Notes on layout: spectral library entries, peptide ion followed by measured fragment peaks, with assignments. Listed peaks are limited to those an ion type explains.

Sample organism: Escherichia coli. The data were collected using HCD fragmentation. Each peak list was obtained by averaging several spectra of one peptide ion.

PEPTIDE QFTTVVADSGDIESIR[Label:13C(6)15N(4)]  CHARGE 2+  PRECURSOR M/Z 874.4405
	m/z: 101.07; RelativeIntensity: 2726; annotation: a1
	m/z: 102.05; RelativeIntensity: 1599; annotation: imm(E)
	m/z: 120.08; RelativeIntensity: 6131; annotation: imm(F)
	m/z: 185.13; RelativeIntensity: 6810; annotation: y1
	m/z: 248.14; RelativeIntensity: 5046; annotation: a2
	m/z: 258.12; RelativeIntensity: 2825; annotation: b2-H2O
	m/z: 259.11; RelativeIntensity: 3441; annotation: b2-NH3
	m/z: 276.13; RelativeIntensity: 3299; annotation: b2
	m/z: 359.17; RelativeIntensity: 1871; annotation: b3-H2O
	m/z: 360.15; RelativeIntensity: 2259; annotation: b3-NH3
	m/z: 377.18; RelativeIntensity: 1597; annotation: b3
	m/z: 385.24; RelativeIntensity: 4224; annotation: y3
	m/z: 460.22; RelativeIntensity: 1966; annotation: b4-H2O
	m/z: 627.37; RelativeIntensity: 10000; annotation: y5
	m/z: 886.45; RelativeIntensity: 9954; annotation: y8
	m/z: 1001.48; RelativeIntensity: 3038; annotation: y9
	m/z: 1072.51; RelativeIntensity: 7044; annotation: y10
	m/z: 1171.58; RelativeIntensity: 7059; annotation: y11
	m/z: 1270.65; RelativeIntensity: 1935; annotation: y12
Match probability: 99%

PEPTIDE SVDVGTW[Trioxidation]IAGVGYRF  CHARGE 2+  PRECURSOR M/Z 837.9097
	m/z: 120.08; RelativeIntensity: 1361; annotation: imm(F)
	m/z: 136.08; RelativeIntensity: 1927; annotation: imm(Y)
	m/z: 159.08; RelativeIntensity: 747; annotation: internal GT
	m/z: 159.11; RelativeIntensity: 5718; annotation: a2
	m/z: 187.11; RelativeIntensity: 6050; annotation: b2
	m/z: 302.14; RelativeIntensity: 10000; annotation: b3
	m/z: 485.25; RelativeIntensity: 826; annotation: y3
	m/z: 542.27; RelativeIntensity: 6226; annotation: y4
	m/z: 628.80; RelativeIntensity: 682; annotation: y11-H2O²⁺
	m/z: 641.34; RelativeIntensity: 1239; annotation: y5
	m/z: 698.36; RelativeIntensity: 4666; annotation: y6
	m/z: 769.40; RelativeIntensity: 5356; annotation: y7
	m/z: 882.48; RelativeIntensity: 1865; annotation: y8
	m/z: 1116.55; RelativeIntensity: 1775; annotation: y9
	m/z: 1217.59; RelativeIntensity: 1851; annotation: y10
	m/z: 1256.60; RelativeIntensity: 638; annotation: y11-H2O
	m/z: 1274.62; RelativeIntensity: 8242; annotation: y11
	m/z: 1488.71; RelativeIntensity: 1643; annotation: y13
Match probability: 99%